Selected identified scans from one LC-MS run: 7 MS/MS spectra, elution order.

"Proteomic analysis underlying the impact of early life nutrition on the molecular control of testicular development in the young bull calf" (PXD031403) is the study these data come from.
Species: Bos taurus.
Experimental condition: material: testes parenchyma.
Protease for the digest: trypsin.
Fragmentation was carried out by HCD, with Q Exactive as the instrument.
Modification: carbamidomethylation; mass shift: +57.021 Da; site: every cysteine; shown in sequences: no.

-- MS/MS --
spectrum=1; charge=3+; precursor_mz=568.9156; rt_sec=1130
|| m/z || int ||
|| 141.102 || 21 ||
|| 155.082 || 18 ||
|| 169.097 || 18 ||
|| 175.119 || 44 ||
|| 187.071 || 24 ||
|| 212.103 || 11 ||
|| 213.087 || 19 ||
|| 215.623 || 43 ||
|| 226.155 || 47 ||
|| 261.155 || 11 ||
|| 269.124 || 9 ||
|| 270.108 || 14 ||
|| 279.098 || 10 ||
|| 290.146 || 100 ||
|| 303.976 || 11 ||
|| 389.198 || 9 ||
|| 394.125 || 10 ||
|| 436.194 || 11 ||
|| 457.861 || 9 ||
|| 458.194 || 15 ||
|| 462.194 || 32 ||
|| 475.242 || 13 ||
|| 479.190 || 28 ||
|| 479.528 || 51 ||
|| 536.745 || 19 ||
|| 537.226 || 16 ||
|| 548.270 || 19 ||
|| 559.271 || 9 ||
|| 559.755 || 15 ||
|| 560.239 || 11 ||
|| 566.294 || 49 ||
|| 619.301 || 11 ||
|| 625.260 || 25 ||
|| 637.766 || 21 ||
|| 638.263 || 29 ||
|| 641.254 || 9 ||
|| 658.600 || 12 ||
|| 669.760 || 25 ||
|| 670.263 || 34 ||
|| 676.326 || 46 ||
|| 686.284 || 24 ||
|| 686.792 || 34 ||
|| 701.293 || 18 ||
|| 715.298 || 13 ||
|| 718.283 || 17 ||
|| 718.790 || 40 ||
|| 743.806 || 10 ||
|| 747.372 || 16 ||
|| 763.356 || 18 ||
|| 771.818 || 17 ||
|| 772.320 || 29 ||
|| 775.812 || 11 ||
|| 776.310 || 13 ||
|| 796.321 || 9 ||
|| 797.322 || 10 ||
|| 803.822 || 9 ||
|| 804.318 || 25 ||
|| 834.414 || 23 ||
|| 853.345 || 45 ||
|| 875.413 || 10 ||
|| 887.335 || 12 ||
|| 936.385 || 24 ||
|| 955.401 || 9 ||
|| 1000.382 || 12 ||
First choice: EAGEGGEAEGAAGASAEGGK
Confidence in the match: probable
Modifications: none; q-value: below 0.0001
Fragment assignments: y3 261.155 | y6 548.270 | y7 619.301 | y8 676.326 | y9 747.372 | y11 875.413 | b10 887.335

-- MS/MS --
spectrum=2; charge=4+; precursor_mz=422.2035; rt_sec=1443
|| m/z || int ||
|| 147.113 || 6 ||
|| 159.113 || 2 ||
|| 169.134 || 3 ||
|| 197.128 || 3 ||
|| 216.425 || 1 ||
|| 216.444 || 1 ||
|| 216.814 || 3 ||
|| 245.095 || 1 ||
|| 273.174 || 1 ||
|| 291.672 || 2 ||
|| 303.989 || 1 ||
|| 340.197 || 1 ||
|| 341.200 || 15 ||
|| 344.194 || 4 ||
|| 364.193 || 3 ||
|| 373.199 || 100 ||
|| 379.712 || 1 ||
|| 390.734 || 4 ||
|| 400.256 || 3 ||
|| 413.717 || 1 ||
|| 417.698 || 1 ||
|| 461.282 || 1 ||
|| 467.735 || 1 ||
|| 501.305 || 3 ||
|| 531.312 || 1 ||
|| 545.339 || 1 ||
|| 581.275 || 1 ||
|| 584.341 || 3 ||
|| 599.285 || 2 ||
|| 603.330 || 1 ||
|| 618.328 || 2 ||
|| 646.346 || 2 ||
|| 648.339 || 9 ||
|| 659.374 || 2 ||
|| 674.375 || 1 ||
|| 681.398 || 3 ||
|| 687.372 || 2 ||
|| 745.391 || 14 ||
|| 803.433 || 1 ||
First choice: QQHQTEMEELREK
Confidence in the match: probable
Modifications: none; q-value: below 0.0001
Fragment assignments: y1 147.113 | y4^2 273.174 | precursor-H2O^4 417.698 | y7^2 467.735 | y4 545.339 | y5 674.375 | y6 803.433

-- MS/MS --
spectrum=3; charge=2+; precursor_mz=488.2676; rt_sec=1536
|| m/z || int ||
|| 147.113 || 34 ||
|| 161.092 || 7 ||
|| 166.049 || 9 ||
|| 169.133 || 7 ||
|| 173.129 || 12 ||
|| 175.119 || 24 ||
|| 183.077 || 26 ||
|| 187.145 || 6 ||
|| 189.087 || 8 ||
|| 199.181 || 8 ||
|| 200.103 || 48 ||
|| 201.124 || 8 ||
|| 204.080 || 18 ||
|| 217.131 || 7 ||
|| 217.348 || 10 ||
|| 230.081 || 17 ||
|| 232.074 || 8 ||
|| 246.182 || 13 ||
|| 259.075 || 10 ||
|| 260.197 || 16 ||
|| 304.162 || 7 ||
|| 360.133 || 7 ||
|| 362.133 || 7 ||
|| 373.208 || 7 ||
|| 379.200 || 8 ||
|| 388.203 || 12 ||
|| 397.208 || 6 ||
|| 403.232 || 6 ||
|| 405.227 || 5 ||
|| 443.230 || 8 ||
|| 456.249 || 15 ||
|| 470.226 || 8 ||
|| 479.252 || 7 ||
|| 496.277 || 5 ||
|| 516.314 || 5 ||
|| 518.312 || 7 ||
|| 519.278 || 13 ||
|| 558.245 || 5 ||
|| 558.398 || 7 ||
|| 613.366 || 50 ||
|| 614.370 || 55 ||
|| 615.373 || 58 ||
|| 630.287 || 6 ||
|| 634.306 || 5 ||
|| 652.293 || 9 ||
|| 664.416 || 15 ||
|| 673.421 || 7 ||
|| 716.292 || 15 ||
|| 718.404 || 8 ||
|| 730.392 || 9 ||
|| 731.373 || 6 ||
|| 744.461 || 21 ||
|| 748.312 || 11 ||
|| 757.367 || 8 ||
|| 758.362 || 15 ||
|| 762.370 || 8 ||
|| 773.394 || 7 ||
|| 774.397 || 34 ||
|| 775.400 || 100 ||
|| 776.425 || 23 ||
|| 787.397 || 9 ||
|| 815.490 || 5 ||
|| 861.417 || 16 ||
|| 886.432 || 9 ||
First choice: CAADLGLKK
Confidence in the match: probable
Modifications: only the fixed ones; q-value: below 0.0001
Fragment assignments: y1 147.113 | a2 204.080 | b2 232.074 | y5 558.398 | y6 673.421 | y7 744.461 | y8 815.490

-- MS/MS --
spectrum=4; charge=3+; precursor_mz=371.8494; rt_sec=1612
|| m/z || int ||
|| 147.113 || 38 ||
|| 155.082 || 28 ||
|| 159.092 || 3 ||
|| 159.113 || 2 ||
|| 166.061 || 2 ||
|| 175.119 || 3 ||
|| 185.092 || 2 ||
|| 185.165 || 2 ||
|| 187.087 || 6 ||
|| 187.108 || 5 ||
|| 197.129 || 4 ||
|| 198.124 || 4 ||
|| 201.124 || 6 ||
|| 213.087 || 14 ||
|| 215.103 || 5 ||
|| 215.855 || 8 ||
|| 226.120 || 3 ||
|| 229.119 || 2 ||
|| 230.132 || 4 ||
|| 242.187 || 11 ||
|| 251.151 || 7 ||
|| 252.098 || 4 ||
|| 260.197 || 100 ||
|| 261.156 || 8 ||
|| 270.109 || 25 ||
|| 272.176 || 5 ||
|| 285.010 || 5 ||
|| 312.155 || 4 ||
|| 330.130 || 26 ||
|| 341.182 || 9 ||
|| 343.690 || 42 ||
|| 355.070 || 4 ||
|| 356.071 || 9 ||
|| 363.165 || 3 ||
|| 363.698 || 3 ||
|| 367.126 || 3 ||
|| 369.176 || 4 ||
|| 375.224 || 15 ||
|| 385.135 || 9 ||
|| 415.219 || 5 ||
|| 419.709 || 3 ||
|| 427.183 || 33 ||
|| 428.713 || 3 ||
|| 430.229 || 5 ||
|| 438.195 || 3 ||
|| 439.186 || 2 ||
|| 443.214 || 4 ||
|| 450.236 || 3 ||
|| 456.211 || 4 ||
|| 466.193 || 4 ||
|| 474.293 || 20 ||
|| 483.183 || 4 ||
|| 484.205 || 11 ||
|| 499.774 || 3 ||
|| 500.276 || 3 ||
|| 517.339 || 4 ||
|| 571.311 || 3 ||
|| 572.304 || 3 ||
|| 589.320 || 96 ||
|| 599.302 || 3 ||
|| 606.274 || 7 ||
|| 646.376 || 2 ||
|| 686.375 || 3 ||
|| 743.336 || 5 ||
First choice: AWIHTEDNK
Confidence in the match: probable
Modifications: none; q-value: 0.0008
Fragment assignments: y1 147.113 | W immonium 159.092 | a2 230.132 | y2 261.156 | y6-H2O^2 363.165 | y7-H2O^2 419.709 | y7^2 428.713 | y5 606.274 | y6 743.336
Probably mixed in: GPDVDIK [z=2] - b2 155.082 | y2 260.197 | b3 270.109 | b4 369.176 | y3 375.224 | y4 474.293 | b5 484.205 | y5 589.320 | y6 686.375

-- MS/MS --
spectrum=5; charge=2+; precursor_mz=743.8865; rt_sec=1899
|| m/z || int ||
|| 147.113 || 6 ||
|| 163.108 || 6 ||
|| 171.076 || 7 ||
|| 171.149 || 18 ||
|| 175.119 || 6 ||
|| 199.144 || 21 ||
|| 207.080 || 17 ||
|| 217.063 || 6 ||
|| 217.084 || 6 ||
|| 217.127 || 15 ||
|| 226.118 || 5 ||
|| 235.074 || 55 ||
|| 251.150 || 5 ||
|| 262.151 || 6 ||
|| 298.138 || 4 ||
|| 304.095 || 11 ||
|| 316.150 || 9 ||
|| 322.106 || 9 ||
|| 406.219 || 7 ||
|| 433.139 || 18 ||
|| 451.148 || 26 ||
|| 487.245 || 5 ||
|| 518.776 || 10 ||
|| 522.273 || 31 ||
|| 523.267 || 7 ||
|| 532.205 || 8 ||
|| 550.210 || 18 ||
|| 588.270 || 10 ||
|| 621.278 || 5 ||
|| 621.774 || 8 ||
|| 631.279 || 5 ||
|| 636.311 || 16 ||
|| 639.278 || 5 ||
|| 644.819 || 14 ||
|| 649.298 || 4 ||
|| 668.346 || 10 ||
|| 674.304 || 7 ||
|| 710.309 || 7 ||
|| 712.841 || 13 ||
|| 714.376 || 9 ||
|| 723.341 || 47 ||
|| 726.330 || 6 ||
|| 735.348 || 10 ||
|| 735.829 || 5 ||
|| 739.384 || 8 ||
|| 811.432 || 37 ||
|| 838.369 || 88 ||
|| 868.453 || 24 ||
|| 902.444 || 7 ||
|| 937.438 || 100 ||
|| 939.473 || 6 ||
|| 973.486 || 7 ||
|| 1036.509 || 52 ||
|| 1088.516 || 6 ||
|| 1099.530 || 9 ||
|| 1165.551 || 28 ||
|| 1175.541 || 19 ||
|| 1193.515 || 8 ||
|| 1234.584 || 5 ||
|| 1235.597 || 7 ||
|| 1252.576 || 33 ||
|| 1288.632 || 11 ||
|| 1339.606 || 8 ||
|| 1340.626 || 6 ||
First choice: VVLSDAYAHQQQK
Confidence in the match: confident
Modifications: none; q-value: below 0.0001
Fragment assignments: y1 147.113 | a2 171.149 | b2 199.144 | y8^2 487.245 | y10^2 588.270 | y11-NH3^2 636.311 | y11^2 644.819 | y5 668.346 | y6 739.384 | y7 902.444 | y8 973.486 | y9 1088.516 | y10 1175.541 | y11 1288.632
Probably mixed in: M(ox)SSEVVDSNPYSR [z=2] - y1 175.119 | b2 235.074 | y2 262.151 | b3 322.106 | b4 451.148 | y6 723.341 | y7 838.369 | y8 937.438 | y9 1036.509 | y10 1165.551 | y11 1252.576 | y12 1339.606

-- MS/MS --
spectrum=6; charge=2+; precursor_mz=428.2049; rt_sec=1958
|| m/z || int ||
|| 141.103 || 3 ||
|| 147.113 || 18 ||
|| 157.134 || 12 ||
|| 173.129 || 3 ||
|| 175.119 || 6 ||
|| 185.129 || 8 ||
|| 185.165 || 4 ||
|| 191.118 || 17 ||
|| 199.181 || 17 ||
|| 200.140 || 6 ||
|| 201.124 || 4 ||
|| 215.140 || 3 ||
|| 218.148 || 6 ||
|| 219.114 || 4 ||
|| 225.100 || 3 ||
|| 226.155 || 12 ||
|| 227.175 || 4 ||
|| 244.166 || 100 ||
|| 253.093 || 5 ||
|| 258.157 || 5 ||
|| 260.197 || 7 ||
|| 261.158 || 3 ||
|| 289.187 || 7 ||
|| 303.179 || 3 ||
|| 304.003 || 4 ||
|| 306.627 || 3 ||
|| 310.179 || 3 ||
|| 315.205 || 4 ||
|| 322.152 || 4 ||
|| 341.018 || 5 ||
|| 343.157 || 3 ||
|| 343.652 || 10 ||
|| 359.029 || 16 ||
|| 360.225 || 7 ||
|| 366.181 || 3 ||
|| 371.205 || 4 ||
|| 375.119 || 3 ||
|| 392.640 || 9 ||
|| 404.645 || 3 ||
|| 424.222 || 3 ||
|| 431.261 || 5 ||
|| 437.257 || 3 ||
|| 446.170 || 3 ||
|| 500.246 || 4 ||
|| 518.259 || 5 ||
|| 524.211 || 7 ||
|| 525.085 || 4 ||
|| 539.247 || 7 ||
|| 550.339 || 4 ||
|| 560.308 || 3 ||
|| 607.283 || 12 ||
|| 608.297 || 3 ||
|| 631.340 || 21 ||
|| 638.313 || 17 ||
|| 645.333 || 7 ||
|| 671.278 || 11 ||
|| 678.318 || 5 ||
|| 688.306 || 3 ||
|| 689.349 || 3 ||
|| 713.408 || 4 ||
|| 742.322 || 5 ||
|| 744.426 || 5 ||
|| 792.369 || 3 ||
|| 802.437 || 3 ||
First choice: LAFSDM(ox)R
Confidence in the match: probable
Modifications: oxidation on M6; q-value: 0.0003
Fragment assignments: a2 157.134 | y1 175.119 | b2 185.129 | y2-CH4SO 258.157 | y2 322.152 | y4 524.211 | y5-CH4SO 607.283 | y5 671.278 | y6-CH4SO 678.318 | y6 742.322
Probably mixed in: NLDHIEEAAAAK [z=3] - y1 147.113 | y2 218.148 | y3 289.187 | y4 360.225 | y5 431.261 | y7 689.349

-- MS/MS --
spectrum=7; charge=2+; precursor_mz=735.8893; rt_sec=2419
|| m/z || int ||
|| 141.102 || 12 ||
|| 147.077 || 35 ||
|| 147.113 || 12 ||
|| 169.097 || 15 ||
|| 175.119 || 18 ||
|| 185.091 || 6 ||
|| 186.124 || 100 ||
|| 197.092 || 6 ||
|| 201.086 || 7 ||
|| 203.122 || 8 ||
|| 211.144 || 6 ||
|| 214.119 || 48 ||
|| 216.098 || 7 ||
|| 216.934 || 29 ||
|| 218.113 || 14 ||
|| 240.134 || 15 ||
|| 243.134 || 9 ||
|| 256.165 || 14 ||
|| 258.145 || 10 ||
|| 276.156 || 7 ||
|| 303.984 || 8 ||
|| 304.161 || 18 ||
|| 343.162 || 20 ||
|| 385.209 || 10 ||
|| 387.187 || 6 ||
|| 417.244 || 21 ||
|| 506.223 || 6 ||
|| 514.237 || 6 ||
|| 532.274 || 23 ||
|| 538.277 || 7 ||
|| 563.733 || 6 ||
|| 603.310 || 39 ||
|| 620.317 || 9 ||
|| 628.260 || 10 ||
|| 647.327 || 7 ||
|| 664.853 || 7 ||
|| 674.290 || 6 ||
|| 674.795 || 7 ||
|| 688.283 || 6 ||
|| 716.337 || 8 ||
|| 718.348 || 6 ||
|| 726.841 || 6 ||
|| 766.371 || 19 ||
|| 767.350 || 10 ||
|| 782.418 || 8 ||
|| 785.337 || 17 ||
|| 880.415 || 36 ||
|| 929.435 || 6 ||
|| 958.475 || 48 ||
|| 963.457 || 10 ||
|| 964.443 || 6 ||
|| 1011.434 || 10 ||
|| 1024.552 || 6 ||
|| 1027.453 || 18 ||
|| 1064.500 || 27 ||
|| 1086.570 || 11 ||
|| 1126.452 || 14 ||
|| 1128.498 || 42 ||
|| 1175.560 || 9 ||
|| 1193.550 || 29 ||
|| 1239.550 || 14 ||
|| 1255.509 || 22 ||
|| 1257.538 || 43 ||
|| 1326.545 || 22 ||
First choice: AALEKPVDLEEEK
Confidence in the match: probable
Modifications: none; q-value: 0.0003
Fragment assignments: y1 147.113 | b3 256.165 | y2-H2O 258.145 | y2 276.156 | b4 385.209 | y3-H2O 387.187 | y5 647.327 | y11^2 664.853 | y8 958.475 | y9 1086.570
Probably mixed in: NVETM(ox)NYADIER [z=2] - y1 175.119 | b2 214.119 | y2 304.161 | b3 343.162 | y3 417.244 | y4 532.274 | y5 603.310 | y6 766.371 | y7 880.415 | y8 1027.453 | y9 1128.498 | y10 1257.538